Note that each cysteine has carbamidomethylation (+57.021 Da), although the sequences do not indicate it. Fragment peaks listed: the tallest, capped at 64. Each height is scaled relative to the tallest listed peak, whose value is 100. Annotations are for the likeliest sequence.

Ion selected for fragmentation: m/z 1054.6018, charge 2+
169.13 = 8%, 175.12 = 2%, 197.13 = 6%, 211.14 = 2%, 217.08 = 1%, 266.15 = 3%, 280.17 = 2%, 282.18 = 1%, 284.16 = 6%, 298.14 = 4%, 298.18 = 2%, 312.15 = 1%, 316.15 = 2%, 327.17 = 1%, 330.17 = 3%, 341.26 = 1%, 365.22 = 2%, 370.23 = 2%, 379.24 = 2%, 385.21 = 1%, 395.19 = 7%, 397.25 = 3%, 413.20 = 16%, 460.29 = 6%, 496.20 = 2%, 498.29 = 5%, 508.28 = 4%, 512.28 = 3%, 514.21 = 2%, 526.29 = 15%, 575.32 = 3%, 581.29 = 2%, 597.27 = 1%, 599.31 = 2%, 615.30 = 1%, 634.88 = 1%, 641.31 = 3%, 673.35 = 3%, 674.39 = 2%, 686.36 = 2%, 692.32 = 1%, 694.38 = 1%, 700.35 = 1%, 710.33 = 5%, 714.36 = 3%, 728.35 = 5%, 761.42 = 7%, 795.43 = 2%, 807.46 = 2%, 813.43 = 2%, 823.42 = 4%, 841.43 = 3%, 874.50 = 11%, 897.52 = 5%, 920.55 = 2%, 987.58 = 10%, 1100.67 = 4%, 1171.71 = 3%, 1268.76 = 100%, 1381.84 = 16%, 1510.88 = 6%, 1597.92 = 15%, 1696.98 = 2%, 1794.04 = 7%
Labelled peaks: 175.12 -> y1, 460.29 -> y4, 575.32 -> y5, 674.39 -> y6, 761.42 -> y7, 874.50 -> y8, 987.58 -> y9, 1100.67 -> y10, 1171.71 -> y11, 1268.76 -> y12, 634.88 -> y12(2+), 1381.84 -> y13, 1510.88 -> y14, 1597.92 -> y15, 1696.98 -> y16, 1794.04 -> y17, 897.52 -> y17(2+), 298.14 -> b3-17, 395.19 -> b4-17, 581.29 -> b6-17, 710.33 -> b7-17, 823.42 -> b8-17, 169.13 -> internal PV-28, 197.13 -> internal PV, 211.14 -> internal LP, 217.08 -> internal SE, 266.15 -> internal PVS-18, 280.17 -> internal SLP-18, 282.18 -> internal LPA, 284.16 -> internal PVS, 298.18 -> internal SLP, 312.15 -> internal SEL-18, 316.15 -> internal VSE, 330.17 -> internal SEL, 397.25 -> internal SLPV, 413.20 -> internal PVSE, 526.29 -> internal PVSEL
Top candidate: NSLPVSELPALILSVDATLR
ID confidence: 99%
PTMs: none
Bonds covered: 15 of 19
Neutral mass: 2107.189 Da
Residues whose order the peaks leave open: N1-L3, A17-L19

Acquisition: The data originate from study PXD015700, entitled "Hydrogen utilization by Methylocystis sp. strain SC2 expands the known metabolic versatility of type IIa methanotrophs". Species: Methylocystis hydrogenophila. Recorded for this sample: strain: SC2; material: cells. Proteolytic enzyme: trypsin. Data acquired on Q Exactive.